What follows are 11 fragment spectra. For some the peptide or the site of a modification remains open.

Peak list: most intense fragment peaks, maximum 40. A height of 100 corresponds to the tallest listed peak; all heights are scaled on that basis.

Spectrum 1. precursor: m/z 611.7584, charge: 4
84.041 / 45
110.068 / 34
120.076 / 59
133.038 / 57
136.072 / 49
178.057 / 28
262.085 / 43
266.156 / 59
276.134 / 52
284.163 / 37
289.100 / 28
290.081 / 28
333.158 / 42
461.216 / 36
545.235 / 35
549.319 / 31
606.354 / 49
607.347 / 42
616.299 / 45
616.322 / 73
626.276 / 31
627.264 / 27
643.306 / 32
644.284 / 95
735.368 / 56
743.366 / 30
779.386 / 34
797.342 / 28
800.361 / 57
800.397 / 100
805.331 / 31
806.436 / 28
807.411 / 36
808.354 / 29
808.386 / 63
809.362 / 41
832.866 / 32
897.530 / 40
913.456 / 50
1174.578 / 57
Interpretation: FQGQTC[+57.0215]EMC[+57.0215]QTC[+57.0215]LGVC[+57.0215]AEHK - 90%
Interpreted peaks: {"276.13": "b(2)", "333.16": "b(3)", "461.22": "b(4)", "545.24": "b(5)-17", "626.28": "y(5)-18", "627.26": "y(5)-17", "644.28": "y(5)", "797.34": "y(13)^2+", "800.36": "y(7)", "913.46": "y(8)"}

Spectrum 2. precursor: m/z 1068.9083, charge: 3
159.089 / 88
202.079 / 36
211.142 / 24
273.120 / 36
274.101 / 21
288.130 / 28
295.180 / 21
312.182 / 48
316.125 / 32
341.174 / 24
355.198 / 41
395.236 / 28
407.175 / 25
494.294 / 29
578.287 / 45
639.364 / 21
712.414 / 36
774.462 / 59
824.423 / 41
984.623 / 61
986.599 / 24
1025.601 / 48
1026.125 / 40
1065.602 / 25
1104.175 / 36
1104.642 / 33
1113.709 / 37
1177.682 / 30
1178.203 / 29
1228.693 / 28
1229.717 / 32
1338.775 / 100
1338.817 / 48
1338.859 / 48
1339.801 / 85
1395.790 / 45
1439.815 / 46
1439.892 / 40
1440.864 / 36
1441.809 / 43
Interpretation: ATWESNYFGVPLTTVVTPEKPIPIFIER - 60%; alternatively anything else - 40%
Interpreted peaks: {"159.09": "immonium W", "355.20": "int(PEK)", "774.46": "y(6)", "1025.60": "y(18)^2+", "1338.78": "y(11)", "1439.82": "y(12)"}

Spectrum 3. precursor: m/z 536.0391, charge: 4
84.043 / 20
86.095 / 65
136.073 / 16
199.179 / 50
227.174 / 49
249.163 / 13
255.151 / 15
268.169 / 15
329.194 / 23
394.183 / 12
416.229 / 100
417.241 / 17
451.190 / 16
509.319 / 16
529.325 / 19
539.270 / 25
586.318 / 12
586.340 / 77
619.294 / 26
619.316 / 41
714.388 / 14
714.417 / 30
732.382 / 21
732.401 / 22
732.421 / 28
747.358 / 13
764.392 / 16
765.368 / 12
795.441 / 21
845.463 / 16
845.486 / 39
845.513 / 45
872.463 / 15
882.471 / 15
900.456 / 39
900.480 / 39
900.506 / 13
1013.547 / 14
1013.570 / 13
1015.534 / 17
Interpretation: GAQGPAGPAGPPGLIGEQGISGPR - 90%
Interpreted peaks: {"86.10": "immonium L/I", "255.15": "y(2)-17", "268.17": "int(PGL)", "329.19": "y(3)", "416.23": "y(4)", "539.27": "b(7)", "586.34": "y(6)", "619.29": "b(8)-17", "714.39": "y(7)", "747.36": "b(10)-17", "900.46": "y(9)", "1013.55": "y(10)"}

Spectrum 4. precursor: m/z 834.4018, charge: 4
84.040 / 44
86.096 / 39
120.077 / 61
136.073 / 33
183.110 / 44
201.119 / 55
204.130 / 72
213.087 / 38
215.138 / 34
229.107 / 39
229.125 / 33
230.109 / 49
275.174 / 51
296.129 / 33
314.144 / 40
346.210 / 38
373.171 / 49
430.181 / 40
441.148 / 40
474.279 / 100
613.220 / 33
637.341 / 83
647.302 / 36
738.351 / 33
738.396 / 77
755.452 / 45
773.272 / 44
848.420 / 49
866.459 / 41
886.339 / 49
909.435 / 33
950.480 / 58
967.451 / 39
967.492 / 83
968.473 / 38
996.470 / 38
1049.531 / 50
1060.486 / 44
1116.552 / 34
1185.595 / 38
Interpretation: LDGSLETTNEILDSASHDC[+57.0215]PLVTQTYGAAAGK - 90%
Interpreted peaks: {"86.10": "immonium L/I", "136.07": "immonium Y", "204.13": "y(2)", "229.13": "y(6)-17^2+", "275.17": "y(3)", "346.21": "y(4)", "373.17": "b(4)", "637.34": "y(7)", "738.40": "y(8)", "848.42": "y(9)-18", "950.48": "y(10)-17", "967.45": "y(19)^2+", "967.49": "y(10)", "1049.53": "y(11)-17", "1060.49": "b(10)"}

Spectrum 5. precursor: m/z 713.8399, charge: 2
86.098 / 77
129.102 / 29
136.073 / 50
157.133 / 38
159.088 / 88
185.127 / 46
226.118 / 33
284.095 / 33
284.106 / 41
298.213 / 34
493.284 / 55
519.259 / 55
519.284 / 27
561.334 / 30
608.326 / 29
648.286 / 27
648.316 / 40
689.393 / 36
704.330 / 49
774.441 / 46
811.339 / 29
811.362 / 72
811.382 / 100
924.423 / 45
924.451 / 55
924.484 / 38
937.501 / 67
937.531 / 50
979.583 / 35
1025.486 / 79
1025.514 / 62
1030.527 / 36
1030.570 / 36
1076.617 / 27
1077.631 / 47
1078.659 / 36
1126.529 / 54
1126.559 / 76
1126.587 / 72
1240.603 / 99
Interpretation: WNTTLYEGTWR - 99%
Interpreted peaks: {"86.10": "immonium L/I", "136.07": "immonium Y", "284.11": "b(2)-17", "648.32": "y(5)", "811.38": "y(6)", "924.45": "y(7)", "1025.51": "y(8)", "1126.56": "y(9)", "1240.60": "y(10)"}

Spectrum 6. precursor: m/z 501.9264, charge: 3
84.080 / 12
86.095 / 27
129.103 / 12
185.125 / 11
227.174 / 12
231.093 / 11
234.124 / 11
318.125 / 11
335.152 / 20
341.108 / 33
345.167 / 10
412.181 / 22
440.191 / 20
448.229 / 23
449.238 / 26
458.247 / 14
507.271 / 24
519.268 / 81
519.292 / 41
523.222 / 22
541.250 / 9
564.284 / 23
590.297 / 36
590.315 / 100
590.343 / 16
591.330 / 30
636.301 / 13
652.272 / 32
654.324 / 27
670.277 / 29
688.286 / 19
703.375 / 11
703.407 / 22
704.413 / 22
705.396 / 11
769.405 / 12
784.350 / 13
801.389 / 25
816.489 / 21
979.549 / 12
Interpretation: EGGDVTELLAALC[+57.0215]R - 90%
Interpreted peaks: {"86.10": "immonium L/I", "318.13": "y(2)-17", "335.15": "y(2)", "341.11": "b(4)-18", "448.23": "y(3)", "519.27": "y(4)", "590.32": "y(5)", "670.28": "b(7)-18", "688.29": "b(7)", "703.41": "y(6)", "816.49": "y(7)"}

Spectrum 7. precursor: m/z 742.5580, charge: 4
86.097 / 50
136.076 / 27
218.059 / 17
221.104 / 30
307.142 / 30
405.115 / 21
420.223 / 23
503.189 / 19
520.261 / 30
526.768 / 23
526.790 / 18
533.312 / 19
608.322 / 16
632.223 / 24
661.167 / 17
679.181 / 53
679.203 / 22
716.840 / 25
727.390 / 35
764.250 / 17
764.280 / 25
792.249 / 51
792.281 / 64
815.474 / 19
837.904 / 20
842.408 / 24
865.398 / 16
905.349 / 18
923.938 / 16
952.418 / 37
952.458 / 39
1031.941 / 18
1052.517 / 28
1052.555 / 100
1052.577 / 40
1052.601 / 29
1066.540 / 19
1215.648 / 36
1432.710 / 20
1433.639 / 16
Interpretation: C[+57.0215]EDC[+57.0215]GGLLSEGDNQGC[+57.0215]YPLDGHILC[+57.0215]K - 90%
Interpreted peaks: {"86.10": "immonium L/I", "136.08": "immonium Y", "218.06": "int(C[+57.0215]G)", "307.14": "y(2)", "405.12": "b(3)", "420.22": "y(3)", "526.79": "y(9)^2+", "533.31": "y(4)", "608.32": "y(10)^2+", "661.17": "b(6)-18", "679.18": "b(6)", "716.84": "y(12)^2+", "727.39": "y(6)", "837.90": "y(14)^2+", "842.41": "y(7)", "905.35": "b(8)", "1031.94": "y(18)^2+", "1052.56": "y(9)"}

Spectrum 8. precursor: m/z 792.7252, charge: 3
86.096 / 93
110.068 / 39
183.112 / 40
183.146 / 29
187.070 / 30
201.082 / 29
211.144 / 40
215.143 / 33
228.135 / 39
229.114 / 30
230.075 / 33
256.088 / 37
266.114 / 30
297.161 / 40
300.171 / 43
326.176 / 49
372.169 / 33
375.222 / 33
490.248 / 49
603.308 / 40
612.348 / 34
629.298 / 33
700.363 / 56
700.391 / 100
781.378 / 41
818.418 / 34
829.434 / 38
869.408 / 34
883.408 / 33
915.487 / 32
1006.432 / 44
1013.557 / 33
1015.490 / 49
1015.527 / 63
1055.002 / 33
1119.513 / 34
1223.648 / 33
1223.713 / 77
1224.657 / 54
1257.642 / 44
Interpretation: VGEYWWNAILEGEEPIDIDK - 90%
Interpreted peaks: {"86.10": "immonium L/I", "375.22": "y(3)", "490.25": "y(4)", "700.39": "y(6)", "829.43": "y(7)", "1006.43": "b(8)", "1015.49": "y(9)", "1119.51": "b(9)", "1257.64": "y(11)"}

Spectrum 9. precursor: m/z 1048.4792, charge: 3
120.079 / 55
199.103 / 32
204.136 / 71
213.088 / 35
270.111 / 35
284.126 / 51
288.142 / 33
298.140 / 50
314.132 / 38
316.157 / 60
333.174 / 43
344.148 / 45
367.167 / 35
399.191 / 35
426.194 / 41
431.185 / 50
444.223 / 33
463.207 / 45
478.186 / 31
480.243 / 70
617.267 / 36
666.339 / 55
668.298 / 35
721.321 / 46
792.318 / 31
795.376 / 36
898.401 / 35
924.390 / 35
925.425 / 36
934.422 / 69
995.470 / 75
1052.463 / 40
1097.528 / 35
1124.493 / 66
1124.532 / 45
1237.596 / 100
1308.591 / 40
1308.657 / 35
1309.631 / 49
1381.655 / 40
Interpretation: SDLFQDDLYPDTAGPEAALEAEEWFEGK - 90%
Interpreted peaks: {"120.08": "immonium F", "204.14": "y(2)", "284.13": "int(GPE)", "298.14": "b(3)-18", "333.17": "y(3)", "344.15": "int(DDL)", "480.24": "y(4)", "795.38": "y(6)", "934.42": "b(8)", "1124.49": "y(9)", "1237.60": "y(10)", "1308.59": "y(11)"}

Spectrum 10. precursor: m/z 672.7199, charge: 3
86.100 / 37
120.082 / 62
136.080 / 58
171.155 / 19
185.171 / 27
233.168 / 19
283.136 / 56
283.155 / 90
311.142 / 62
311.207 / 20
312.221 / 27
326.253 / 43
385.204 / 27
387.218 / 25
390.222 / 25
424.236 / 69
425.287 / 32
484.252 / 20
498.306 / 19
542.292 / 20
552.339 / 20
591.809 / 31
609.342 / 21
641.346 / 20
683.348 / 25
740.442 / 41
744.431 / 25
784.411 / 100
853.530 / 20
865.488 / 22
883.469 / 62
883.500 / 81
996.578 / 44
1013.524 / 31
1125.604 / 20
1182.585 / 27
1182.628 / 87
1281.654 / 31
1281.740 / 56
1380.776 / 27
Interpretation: FYLLVVVGEIVTEEHLR - 90%
Interpreted peaks: {"120.08": "immonium F", "311.14": "b(2)", "591.81": "y(10)^2+", "641.35": "y(11)^2+", "683.35": "y(5)", "883.47": "y(7)", "1125.60": "y(9)", "1182.63": "y(10)", "1281.65": "y(11)"}

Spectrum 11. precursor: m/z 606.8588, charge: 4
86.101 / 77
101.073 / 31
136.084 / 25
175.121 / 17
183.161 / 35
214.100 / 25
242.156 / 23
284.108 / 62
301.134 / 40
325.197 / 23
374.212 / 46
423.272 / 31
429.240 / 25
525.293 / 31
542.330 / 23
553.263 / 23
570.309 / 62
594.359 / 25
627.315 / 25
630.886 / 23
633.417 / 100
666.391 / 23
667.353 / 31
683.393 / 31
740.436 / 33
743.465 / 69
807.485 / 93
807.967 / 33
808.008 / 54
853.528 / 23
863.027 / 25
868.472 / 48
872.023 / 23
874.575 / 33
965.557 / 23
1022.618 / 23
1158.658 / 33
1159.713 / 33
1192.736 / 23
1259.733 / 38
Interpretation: WNVLGLQGALLTHFLQPIYLK - 90%
Interpreted peaks: {"101.07": "immonium Q", "284.11": "b(2)-17", "301.13": "b(2)", "374.21": "int(PIY)", "423.27": "y(3)", "570.31": "b(5)", "683.39": "b(6)", "743.47": "y(12)^2+", "807.49": "y(14)^2+", "868.47": "b(8)", "1158.66": "y(9)", "1259.73": "y(10)"}

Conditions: Source species: Homo sapiens. Human dermal fibroblast proteome digested, analysed without prefractionation on a two-meter-long monolithic silica C18 capillary column coupled to a TripleTOF 5600; searched with ProteinPilot, X!Tandem and Comet at 1% FDR. Digestion: trypsin. MS used: TripleTOF 5600.